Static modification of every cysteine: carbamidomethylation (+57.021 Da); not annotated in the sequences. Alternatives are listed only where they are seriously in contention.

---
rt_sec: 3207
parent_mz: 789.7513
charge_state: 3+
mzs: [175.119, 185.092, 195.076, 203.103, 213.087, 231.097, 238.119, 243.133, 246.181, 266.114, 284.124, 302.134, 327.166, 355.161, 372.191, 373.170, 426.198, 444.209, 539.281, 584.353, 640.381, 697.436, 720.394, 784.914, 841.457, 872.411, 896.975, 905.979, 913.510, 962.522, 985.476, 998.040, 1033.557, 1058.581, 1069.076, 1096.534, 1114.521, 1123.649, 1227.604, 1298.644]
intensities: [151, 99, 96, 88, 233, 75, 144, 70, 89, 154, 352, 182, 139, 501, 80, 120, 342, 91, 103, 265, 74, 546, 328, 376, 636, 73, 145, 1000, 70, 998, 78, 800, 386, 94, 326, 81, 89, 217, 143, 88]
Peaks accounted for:
y16(2+): 905.979
y17(2+): 962.522
y18(2+): 998.040
y15(2+): 841.457
y7: 697.436
b4-H2O: 355.161
y19(2+): 1033.557
y14(2+): 784.914
b3-H2O: 284.124
b5-H2O: 426.198
y13(2+): 720.394
y20(2+): 1069.076
y6: 584.353
b2-H2O: 213.087
y11: 1123.649
b3: 302.134
y1: 175.119
y16-H2O(2+): 896.975
b4: 373.170
b6-H2O: 539.281
b5: 444.209
a2: 203.103
b2: 231.097
y12(2+): 640.381
LE internal: 243.133
y9: 913.510
Candidate peptides:
* ETAAALEIECRPLTDLPGALAR (secure, 99%)
Modified residues: only the fixed ones | Monoisotopic mass: 2366.2264 Da | Error: +2.4 ppm | Matched intensity: 85% | Bonds covered: 14 of 21 | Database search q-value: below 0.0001 | Species: Frankia alni | Observed mass: 2366.232 Da | Order not shown by the fragments: E1-T2, P12-L13, T14-D15, P17-A21

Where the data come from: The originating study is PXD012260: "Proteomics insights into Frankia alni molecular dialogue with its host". Sampled organism(s): Frankia alni ACN14a. Recorded for this sample: strain: ACN14a. Protease: trypsin. Data were collected on Q Exactive.